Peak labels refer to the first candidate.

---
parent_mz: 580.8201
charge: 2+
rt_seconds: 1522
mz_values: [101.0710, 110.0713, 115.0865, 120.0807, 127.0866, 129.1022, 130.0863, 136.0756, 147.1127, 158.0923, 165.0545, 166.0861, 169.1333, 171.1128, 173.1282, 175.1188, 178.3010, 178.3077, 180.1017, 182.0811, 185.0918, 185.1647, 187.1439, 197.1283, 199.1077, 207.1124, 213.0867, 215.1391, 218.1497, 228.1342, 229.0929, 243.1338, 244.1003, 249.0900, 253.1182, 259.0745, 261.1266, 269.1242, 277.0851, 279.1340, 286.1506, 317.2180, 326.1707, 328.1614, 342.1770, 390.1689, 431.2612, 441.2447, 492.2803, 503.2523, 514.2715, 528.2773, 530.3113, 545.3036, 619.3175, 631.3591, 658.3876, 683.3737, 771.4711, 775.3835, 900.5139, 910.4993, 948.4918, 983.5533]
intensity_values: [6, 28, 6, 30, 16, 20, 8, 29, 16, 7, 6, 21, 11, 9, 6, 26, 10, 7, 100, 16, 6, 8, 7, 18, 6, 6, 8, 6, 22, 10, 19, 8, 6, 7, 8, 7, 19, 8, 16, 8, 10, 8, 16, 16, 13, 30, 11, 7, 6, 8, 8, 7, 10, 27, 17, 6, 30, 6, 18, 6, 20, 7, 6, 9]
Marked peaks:
* 658.3876 = y6
* 390.1689 = b3
* 545.3036 = y5
* 218.1497 = y2
* 900.5139 = y8
* 129.1022 = y1-H2O
* 261.1266 = b2
* 197.1283 = b2-CH4SO
* 771.4711 = y7
* 326.1707 = b3-CH4SO
* 147.1127 = y1
* 328.1614 = internal NNV
* 342.1770 = internal INN
* 431.2612 = y4
* 983.5533 = y9-CH4SO
* 503.2523 = b4
* 317.2180 = y3
* 130.0863 = y1-NH3
* 528.2773 = y5-NH3
* 441.2447 = internal INNV
Assignment: IM[+15.9949]ELINNVAK
Assignment confidence: 99%
Formula: C50H89N13O16S; Theoretical neutral mass: 1159.6271 Da; Explained intensity: 37%; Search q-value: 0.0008; Neutral mass: 1159.626 Da; Cleavage: one end was not made by the enzyme; Order not shown by the fragments: I1-M2

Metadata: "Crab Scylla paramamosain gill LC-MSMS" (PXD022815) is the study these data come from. Organism: Scylla paramamosain. The protein sample was treated with trypsin for digestion. Data were collected with HCD fragmentation on Orbitrap Fusion Lumos.